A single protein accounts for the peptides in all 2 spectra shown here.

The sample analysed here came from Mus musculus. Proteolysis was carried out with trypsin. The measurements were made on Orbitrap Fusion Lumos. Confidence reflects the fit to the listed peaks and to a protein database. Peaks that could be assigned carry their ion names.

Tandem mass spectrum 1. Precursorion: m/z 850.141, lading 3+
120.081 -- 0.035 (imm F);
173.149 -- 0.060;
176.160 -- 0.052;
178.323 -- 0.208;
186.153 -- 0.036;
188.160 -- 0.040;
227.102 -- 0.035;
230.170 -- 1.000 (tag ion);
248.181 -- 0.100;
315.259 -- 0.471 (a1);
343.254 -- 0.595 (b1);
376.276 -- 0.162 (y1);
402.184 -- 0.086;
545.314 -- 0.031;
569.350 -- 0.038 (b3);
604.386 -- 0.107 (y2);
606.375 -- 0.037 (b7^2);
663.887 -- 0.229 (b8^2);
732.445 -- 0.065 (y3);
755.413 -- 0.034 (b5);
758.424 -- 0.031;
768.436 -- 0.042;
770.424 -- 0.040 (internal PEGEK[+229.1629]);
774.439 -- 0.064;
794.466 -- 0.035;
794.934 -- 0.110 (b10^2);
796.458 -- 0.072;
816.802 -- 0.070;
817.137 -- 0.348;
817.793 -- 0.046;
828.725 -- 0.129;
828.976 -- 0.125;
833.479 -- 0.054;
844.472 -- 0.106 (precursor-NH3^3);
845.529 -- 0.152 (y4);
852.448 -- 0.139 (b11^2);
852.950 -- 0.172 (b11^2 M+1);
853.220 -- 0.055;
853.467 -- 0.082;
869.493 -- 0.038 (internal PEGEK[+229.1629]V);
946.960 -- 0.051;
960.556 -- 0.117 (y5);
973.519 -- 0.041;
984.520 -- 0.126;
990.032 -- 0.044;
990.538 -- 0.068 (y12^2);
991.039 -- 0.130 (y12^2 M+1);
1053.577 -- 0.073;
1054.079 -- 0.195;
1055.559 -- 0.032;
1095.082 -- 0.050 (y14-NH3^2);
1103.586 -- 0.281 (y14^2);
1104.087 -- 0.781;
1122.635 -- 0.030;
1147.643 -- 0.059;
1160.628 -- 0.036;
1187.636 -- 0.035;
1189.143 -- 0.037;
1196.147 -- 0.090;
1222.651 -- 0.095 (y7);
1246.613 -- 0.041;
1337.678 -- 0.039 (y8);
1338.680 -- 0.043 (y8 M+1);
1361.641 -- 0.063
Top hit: [+229.1629]-IPEGEK[+229.1629]VDFDDIQK[+100.0160]K[+229.1629]
Posterior probability: 0.90

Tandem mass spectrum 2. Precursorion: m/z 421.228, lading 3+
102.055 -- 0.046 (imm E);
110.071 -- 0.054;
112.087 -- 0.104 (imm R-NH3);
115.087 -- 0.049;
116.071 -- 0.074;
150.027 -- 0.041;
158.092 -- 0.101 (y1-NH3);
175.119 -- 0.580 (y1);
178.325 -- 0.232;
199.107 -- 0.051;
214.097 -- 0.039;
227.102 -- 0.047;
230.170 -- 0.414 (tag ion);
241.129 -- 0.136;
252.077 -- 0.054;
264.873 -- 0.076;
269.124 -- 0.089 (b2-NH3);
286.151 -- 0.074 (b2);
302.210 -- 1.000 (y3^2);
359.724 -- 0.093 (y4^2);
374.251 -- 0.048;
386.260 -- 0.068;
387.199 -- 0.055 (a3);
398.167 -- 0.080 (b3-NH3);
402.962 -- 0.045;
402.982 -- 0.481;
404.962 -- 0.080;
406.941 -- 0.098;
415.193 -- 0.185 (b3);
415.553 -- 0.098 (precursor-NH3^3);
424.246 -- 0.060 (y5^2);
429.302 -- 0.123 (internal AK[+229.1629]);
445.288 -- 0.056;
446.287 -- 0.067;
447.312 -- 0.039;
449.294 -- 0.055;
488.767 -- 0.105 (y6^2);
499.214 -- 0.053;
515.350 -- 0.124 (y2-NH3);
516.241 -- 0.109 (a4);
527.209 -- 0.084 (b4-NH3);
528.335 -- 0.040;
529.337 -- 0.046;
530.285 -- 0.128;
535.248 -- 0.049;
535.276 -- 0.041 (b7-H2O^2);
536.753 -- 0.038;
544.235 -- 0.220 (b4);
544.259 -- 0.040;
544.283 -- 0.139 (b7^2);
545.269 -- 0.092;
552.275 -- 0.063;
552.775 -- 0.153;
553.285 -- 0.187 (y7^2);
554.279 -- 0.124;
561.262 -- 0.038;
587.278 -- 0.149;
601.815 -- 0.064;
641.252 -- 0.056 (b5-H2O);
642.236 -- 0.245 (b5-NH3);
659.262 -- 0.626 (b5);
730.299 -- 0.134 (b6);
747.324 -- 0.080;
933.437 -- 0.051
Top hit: REEEDAK[+229.1629]R
Posterior probability: 0.99

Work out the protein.
Troponin T, fast skeletal muscle (Tnnt3, Q9QZ47).

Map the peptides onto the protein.
IPEGEKVDFDDIQKK (62-76), REEEDAKR (142-149).

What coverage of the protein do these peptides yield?
That is 23 of 272 residues, so 8%.